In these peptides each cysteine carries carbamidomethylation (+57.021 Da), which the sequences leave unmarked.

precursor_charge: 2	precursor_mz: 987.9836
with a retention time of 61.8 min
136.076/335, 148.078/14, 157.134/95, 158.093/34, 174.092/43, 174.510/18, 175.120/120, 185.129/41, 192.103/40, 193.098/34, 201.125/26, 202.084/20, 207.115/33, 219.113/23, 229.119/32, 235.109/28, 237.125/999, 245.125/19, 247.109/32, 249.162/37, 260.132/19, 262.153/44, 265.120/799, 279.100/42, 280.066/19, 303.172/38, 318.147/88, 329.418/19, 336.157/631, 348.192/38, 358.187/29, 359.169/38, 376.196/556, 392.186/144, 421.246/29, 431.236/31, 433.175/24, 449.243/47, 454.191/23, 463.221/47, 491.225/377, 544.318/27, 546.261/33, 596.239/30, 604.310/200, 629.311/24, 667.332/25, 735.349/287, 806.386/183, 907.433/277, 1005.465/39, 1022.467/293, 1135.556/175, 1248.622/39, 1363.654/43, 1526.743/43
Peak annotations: 237.125: a2, 265.120: b2, 336.157: b3, 376.196: y3, 491.225: y4, 136.076: Imm-Y, 1022.467: y9, 735.349: y6, 907.433: y8, 604.310: y5, 806.386: y7, 1135.556: y10, 392.186: internal IYD, 175.120: y1, 157.134: internal AI-CO, 318.147: b3-H2O, 463.221: internal AIYD, 449.243: b4, 262.153: y2, 1363.654: y12, 1526.743: y13, 279.100: internal YD, 185.129: internal AI, 1248.622: y11, 359.169: y3-NH3, 348.192: internal YAI, 158.093: y1-NH3, 207.115: internal YA-CO, 229.119: internal DL, 247.109: b2-H2O, 431.236: b4-H2O, 358.187: y3-H2O, 421.246: a4, 235.109: internal YA, 201.125: internal DL-CO, 202.084: internal NS, 245.125: y2-NH3
Possible sequences:
  TYAIYDLLDTAMIN[Deamidated]NSR (99%)
Modified residues: deamidation on N14
Formula: C86H135N21O30S
Precursor error: +6.2 ppm
Source protein: GPI-anchor transamidase component PIGT (PIGT, Q969N2)
Location: 314-330
Organism: Homo sapiens
Neutral mass: 1973.953 Da
Order taken from the database: T1-Y2

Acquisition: Source organism: Homo sapiens. Digestion protease: trypsin. Fragmentation type: HCD.